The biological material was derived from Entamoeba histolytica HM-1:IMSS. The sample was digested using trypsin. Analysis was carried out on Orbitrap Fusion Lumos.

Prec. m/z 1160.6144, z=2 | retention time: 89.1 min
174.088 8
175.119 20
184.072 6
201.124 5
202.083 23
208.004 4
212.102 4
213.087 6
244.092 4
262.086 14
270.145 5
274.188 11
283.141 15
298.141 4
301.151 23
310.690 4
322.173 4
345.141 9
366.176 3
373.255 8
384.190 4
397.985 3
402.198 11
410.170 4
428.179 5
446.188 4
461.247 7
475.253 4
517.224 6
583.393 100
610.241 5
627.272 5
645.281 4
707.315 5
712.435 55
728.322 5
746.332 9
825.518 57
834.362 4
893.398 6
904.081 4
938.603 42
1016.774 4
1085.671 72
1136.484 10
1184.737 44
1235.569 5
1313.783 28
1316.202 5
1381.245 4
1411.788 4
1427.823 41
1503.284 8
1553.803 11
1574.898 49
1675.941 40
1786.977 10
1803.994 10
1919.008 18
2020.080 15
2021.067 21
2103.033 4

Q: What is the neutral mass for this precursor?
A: M = (m/z − 1.00728) × 2 = 2319.214 Da.

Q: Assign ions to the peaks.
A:
175.12 → y1
274.19 → y2
373.26 → y3
583.39 → y5
712.44 → y6
825.52 → y7
938.60 → y8
1085.67 → y9
1184.74 → y10
1313.78 → y11
1427.82 → y12
1574.90 → y13
1675.94 → y14
1803.99 → y15
2020.08 → y17
202.08 → b2
301.15 → b3
402.20 → b4
517.22 → b5
645.28 → b6
746.33 → b7
893.40 → b8
1136.48 → b10
1786.98 → y15-NH3
184.07 → b2-H2O
283.14 → b3-H2O
384.19 → b4-H2O
627.27 → b6-H2O
728.32 → b7-H2O
174.09 → a2
201.12 → internal VT
244.09 → internal DQ
345.14 → internal TDQ
446.19 → internal TDQT
2021.07 → y17 isotope

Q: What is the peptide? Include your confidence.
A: NSVTDQTFNEVFILEPLVVR
Confidence: very high